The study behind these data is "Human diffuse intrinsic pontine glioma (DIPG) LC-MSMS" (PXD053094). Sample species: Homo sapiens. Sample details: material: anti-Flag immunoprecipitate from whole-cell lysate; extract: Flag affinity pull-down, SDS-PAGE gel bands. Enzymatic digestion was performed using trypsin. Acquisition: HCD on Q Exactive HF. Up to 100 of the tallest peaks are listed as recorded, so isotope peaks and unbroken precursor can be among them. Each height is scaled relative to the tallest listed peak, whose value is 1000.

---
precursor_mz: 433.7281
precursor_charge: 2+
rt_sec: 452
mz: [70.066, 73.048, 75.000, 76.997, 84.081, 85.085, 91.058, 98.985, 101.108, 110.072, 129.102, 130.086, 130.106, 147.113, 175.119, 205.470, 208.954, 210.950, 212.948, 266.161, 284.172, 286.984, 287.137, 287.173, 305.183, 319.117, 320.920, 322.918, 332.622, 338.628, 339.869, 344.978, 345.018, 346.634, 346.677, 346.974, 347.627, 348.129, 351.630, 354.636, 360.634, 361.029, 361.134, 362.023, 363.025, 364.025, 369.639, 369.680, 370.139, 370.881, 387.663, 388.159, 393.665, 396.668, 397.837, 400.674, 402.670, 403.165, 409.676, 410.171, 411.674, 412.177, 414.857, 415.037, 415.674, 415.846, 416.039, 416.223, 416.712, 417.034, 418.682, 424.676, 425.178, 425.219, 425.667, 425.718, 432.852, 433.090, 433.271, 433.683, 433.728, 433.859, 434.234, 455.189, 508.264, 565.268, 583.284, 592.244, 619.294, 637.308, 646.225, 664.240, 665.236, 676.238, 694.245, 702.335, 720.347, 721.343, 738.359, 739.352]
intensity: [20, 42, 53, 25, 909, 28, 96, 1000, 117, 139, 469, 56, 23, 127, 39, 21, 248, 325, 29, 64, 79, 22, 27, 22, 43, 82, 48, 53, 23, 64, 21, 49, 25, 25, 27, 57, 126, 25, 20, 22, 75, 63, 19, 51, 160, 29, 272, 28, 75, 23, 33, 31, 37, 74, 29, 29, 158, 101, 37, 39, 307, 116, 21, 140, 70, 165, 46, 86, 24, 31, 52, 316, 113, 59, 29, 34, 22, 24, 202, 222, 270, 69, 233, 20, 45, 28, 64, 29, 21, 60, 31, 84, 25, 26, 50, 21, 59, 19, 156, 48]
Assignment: KTESHHK (0.90)
Modifications: none | Monoisotopic mass: 865.4406 Da | Precursor error: +1.2 ppm | Bond coverage: 5 of 6 | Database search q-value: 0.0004 | Stretches of unproven order: S4-H5
Peak annotations: 84.081 is immonium K-NH3; 85.085 is immonium K-NH3+i; 101.108 is a1; 110.072 is immonium H; 129.102 is y1-H2O; 130.086 is y1-NH3; 130.106 is y1-H2O+i; 147.113 is y1; 266.161 is y2-H2O; 284.172 is y2; 369.680 is y6^2; 425.219 is precursor-NH3^2; 425.718 is precursor-NH3^2+i; 433.728 is precursor^2; 508.264 is y4; 565.268 is b5-H2O; 583.284 is b5; 619.294 is y5-H2O; 637.308 is y5; 702.335 is b6-H2O; 720.347 is b6; 738.359 is y6